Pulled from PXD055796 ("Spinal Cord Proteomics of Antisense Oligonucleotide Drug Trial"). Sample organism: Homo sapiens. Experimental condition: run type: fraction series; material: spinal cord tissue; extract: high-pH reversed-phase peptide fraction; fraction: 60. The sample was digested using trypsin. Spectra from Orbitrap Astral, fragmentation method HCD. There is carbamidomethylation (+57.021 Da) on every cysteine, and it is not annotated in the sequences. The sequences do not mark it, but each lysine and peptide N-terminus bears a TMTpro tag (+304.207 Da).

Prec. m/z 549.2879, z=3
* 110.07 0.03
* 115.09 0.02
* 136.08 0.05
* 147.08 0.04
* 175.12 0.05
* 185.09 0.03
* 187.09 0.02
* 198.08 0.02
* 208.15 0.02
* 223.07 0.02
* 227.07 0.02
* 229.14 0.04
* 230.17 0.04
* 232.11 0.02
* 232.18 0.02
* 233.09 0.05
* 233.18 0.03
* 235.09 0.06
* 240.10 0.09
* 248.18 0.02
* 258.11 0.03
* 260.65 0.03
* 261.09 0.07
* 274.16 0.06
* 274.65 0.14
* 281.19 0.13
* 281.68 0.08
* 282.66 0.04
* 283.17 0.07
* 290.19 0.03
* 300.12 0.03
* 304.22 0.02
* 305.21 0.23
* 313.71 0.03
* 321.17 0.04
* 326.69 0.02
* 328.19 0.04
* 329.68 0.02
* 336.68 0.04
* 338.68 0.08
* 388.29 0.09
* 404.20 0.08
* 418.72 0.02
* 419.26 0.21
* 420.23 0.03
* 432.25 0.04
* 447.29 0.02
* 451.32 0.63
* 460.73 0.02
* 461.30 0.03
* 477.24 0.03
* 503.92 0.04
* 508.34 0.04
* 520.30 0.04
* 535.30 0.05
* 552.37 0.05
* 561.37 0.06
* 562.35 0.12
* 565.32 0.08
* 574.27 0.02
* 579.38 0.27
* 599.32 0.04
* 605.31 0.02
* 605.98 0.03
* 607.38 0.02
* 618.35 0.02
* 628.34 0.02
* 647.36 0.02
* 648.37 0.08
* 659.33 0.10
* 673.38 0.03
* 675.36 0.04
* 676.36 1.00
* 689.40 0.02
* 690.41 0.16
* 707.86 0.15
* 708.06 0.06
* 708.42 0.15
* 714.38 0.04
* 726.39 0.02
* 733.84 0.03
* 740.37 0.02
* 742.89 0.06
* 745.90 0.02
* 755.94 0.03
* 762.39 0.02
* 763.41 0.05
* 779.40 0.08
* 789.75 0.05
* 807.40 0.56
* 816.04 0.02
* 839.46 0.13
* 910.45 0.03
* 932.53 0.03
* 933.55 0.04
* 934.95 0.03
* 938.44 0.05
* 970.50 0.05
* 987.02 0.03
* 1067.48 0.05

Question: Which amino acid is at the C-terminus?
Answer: Lysine (K)

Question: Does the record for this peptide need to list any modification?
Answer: No, none.

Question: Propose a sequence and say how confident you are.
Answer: NEQMMEQK
Probability: 99%
Alternatives: none

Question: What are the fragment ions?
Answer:
676.36,b3
451.32,y1
807.40,b4
579.38,y2
305.21,cleaved tag
419.26,b1
690.41,y3-18
708.42,y3
839.46,y4
562.35,y2-17
659.33,b3-17
281.68,y2-17(2+)
779.40,a4
648.37,a3
261.09,int ME
561.37,y2-18
233.09,int ME-28
1067.48,b6
938.44,b5
970.50,y5
520.30,a2
420.23,y4(2+)
290.19,y2(2+)
477.24,y5-17(2+)

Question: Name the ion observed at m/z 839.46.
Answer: The ion y4 gives the peak at m/z 839.46; it corresponds to the last 4 residues (MEQK), charge 1+.

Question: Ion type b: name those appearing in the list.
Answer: b1, b3, b4, b5 and b6.

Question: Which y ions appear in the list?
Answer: y1, y2, y3, y4 and y5.